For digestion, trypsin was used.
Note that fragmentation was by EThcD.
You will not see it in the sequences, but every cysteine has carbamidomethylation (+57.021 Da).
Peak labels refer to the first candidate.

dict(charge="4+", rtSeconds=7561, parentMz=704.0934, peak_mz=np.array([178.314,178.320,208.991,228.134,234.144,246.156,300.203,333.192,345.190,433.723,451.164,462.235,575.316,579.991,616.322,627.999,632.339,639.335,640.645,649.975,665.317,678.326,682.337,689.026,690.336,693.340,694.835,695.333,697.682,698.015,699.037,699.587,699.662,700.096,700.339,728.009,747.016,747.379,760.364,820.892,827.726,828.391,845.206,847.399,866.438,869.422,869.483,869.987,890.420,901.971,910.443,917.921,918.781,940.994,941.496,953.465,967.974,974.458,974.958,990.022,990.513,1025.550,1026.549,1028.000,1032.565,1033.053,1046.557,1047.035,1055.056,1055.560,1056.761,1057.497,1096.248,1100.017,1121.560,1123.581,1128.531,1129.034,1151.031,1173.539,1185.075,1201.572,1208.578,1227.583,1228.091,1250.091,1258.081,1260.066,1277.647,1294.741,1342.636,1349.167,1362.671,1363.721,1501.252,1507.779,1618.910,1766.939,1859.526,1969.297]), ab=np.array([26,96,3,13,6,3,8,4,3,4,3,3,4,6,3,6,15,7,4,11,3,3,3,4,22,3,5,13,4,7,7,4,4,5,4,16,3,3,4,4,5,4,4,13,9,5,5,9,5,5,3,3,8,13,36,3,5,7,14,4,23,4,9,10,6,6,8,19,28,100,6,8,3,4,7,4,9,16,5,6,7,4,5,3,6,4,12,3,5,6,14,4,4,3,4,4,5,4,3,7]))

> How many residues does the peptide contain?
The peptide is 24 residues long.

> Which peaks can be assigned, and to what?
333.192 (y2+); 462.235 (y3+); 575.316 (y4+); 632.339 (y5+); 866.438 (y7+); 433.723 (y7++); 1208.578 (y20++); 616.322 (z5+); 847.399 (z14++); 1028.000 (z17++); 1151.031 (z19++); 1258.081 (z21++); 890.420 (z23+++); 917.921 (b16++); 974.458 (b17++); 649.975 (b17+++); 728.009 (b19+++); 747.016 (b20+++); 827.726 (b22+++); 300.203 (c3+); 760.364 (c7+); 1121.560 (c10+); 639.335 (c11++); 1100.017 (c19++); 1128.531 (c20++); 1185.075 (c21++); 1342.636 (c23++); 699.587 (precursor-H2O++++); 974.958 (b17++ isotope); 1129.034 (c20++ isotope)

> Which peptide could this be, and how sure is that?
KPGDVDMTIFRENSEDIYAGIEWK
Chance of being right: 99%

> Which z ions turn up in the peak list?
z5, z14, z17, z19, z21 and z23.